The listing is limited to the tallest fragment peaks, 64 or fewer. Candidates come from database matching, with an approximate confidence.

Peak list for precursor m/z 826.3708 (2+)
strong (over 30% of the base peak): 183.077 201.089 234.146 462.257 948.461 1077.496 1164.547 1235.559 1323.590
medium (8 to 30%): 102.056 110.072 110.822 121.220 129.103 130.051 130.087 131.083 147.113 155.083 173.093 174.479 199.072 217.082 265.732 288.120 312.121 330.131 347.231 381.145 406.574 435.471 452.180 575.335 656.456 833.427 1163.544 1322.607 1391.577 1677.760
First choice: EAESASEN[+0.9840]EEIDISK 0.99
Mods: deamidation on N8 | Monoisotopic mass: 1650.7108 Da | Error: +9.8 ppm | Matched intensity: 73% | Backbone bonds with an ion: 12 of 14 | Taxon: Homo sapiens | Order not shown by the fragments: E1-A2
Ion assignments: 102.056: a1 | 129.103: y1-H2O | 130.087: y1-NH3 | 147.113: y1 | 173.093: a2 | 183.077: b2-H2O | 199.072: int. ES-H2O | 201.089: b2 | 217.082: int. ES | 234.146: y2 | 288.120: int. AES | 312.121: b3-H2O | 330.131: b3 | 347.231: y3 | 462.257: y4 | 575.335: y5 | 833.427: y7 | 948.461: y8 | 1077.496: y9 | 1164.547: y10 | 1235.559: y11 | 1322.607: y12

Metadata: The sample was taken from Homo sapiens. The protease here was trypsin. Dissociation method: HCD.